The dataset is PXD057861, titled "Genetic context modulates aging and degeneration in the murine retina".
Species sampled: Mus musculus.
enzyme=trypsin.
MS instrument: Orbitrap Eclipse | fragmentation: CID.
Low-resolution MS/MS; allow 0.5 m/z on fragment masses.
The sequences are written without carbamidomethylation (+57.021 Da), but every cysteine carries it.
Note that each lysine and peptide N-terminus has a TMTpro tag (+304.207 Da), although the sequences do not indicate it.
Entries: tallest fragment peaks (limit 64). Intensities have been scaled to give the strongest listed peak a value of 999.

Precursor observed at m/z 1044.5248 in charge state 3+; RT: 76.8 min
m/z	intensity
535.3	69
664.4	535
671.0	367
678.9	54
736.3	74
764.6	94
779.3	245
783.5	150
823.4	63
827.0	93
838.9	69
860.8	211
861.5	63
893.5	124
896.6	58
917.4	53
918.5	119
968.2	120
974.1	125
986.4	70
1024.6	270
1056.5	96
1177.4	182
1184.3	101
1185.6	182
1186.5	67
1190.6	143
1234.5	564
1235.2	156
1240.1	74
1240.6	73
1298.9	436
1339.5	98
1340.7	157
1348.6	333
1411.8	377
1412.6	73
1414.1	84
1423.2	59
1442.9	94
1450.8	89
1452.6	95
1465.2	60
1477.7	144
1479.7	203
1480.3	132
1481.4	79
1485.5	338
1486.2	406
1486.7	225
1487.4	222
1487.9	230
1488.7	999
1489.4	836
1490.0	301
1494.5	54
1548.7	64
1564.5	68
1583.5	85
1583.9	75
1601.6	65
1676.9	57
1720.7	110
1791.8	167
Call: MSIQEYELIHQDKEDESCLR, probability 99%
Modifications: only the fixed ones | Elemental formula: C121[13C]14H217N31[15N]4O45S2 | Mass error: -1.1 ppm | Cleavages seen: 14 of 19 | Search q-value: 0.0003 | From protein: Phosducin (Pdc, Q9QW08) | Position in protein: 70-89 | Species: Mus musculus
Peak identities: y4 (535.3), y5 (664.4), y8++ (671.0), b4 (764.6), y6 (779.3), y10-H2O++ (783.5), b11++ (838.9), b5 (893.5), b12++ (896.6), y12++ (917.4), y13++ (974.1), b6 (1056.5), b14++ (1177.4), b7 (1185.6), b7 iso1 (1186.5), b15++ (1234.5), b8 or b16++ (1298.9), y8 (1340.7), y19++ (1348.6), b9 (1411.8), b9 iso1 (1412.6), b18-H2O++ or b18-NH3++ (1414.1), b19++ (1479.7), b10 (1548.7), y10 (1583.9), b11 (1676.9), y11 (1720.7), b12 (1791.8)